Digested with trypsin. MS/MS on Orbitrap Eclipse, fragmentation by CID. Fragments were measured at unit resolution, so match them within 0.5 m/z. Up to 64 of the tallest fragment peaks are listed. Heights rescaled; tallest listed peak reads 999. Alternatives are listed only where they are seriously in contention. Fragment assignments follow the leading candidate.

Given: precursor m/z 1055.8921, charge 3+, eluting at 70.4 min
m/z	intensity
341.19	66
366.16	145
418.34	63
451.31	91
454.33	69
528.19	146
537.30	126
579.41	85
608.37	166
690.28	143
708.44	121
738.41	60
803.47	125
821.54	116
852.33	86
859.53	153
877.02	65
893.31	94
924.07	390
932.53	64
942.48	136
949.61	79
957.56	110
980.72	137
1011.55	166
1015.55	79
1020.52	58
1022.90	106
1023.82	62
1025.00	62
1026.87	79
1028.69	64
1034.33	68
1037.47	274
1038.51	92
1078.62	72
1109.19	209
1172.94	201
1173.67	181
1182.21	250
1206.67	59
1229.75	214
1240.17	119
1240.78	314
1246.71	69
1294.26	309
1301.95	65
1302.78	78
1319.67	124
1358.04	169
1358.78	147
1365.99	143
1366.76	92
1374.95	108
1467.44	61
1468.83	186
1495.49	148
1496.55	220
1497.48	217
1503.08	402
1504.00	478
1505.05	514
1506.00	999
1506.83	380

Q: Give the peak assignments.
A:
- b1, 418.34
- y1, 451.31
- y2, 579.41
- y3, 708.44
- b10++, 738.41
- b4, 803.47
- y4, 821.54
- b12++, 859.53
- y12++ or b13++, 924.07
- y5-NH3, 932.53
- y5, 949.61
- b14++, 980.72
- y6, 1078.62
- b16++, 1109.19
- y17++, 1182.21
- y7, 1206.67
- b18++, 1229.75
- y18++, 1246.71
- b19++, 1294.26
- y8 or b9, 1319.67
- b20++, 1358.04
- y20++, 1374.95

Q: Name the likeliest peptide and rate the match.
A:
1. (tmtpro)-LQQEGSENERIEELQEQLEQK(tmtpro) (0.99)